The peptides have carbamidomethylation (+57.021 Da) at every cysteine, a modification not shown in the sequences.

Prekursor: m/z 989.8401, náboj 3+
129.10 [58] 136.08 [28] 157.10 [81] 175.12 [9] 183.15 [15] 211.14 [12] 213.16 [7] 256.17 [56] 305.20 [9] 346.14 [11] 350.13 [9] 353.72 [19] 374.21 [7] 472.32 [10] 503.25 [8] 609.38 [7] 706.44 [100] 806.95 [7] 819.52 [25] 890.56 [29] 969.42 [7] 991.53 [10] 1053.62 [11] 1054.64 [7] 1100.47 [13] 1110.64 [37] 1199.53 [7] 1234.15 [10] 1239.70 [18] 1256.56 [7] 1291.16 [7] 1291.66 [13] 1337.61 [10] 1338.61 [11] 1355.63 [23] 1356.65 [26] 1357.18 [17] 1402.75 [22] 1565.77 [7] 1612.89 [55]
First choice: (+43.01)-IVMDSGDGVTHTVPIYEGYALPHAILR (confidence 0.99)
Modified residues: carbamylation on the N-terminus
Monoisotopic mass: 2966.4960 Da
Measured neutral mass: 2966.498 Da
Stretches of unproven order: D4-T12, P14-I15, A24-L26
Peaks accounted for: y6 (706.44), b1 (157.10), a1 (129.10), b2 (256.17), y14 (1612.89), y10 (1110.64), y8 (890.56), Imm-Y (136.08), y7 (819.52), b13 (1355.63), y12 (1402.75), y6^2+ (353.72), y11 (1239.70), int. PI-28 (183.15), y24^2+ iso1 (1291.66), int. PI (211.14), int. VMD (346.14), b13-18 iso1 (1338.61), y9 (1053.62), y4 (472.32), b13-18 (1337.61), int. YEG (350.13), y1 (175.12), y5^2+ (305.20), int. PIYE (503.25), y14^2+ (806.95), y24^2+ (1291.16), int. PIY (374.21), y5 (609.38), b12 (1256.56), b15 (1565.77)

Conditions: The sample derives from Homo sapiens. Experimental condition: material: liver tissue; method: LC-MS/MS, Q Exactive HF. Peptides were fragmented with HCD.